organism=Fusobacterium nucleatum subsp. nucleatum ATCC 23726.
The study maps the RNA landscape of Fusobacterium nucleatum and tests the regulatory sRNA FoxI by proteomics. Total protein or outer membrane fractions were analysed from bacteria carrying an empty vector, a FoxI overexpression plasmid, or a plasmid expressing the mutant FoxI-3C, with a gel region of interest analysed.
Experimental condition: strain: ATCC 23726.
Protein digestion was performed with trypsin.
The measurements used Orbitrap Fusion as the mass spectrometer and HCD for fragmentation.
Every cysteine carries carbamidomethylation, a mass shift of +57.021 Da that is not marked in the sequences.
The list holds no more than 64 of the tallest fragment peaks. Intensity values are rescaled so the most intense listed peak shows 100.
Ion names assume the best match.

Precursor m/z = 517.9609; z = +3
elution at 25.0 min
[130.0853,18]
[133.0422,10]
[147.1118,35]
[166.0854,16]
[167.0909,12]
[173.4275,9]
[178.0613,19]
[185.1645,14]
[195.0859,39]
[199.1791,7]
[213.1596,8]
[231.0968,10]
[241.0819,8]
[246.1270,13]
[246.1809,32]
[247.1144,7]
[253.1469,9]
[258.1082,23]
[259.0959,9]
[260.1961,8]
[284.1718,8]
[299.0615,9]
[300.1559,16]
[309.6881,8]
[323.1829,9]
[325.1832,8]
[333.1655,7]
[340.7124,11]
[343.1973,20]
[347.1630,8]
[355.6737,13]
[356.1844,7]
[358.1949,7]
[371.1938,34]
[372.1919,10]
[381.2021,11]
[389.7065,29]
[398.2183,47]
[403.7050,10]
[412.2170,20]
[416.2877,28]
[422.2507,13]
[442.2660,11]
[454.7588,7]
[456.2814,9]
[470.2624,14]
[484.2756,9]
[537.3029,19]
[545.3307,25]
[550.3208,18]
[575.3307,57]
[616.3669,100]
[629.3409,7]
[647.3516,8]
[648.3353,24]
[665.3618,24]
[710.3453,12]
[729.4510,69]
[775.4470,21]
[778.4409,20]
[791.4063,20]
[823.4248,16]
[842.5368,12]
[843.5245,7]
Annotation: y6 = 616.3669 | y7 = 729.4510 | b2 = 195.0859 | y1 = 147.1118 | int. IAEG = 371.1938 | y2 = 246.1809 | y4 = 416.2877 | y5 = 545.3307 | int. AEG = 258.1082 | b7++ = 412.2170 | y1-NH3 = 130.0853 | int. EGL = 300.1559 | b7 = 823.4248 | int. LV-CO = 185.1645 | b4 = 422.2507 | b6++ = 355.6737 | b6 = 710.3453 | a2 = 167.0909 | y8 = 842.5368 | b7-NH3++ = 403.7050 | Imm-C(cam) = 133.0422 | b3 = 323.1829 | int. LV = 213.1596 | b6-NH3++ = 347.1630
Peptide: GHKVQCLIAEGLVK
P(correct): 0.99
PTMs: only the fixed ones | Formula: C68H118N20O19S | Precursor error: +0.4 ppm | Intensity explained: 50% | Bonds covered: 10 of 13 | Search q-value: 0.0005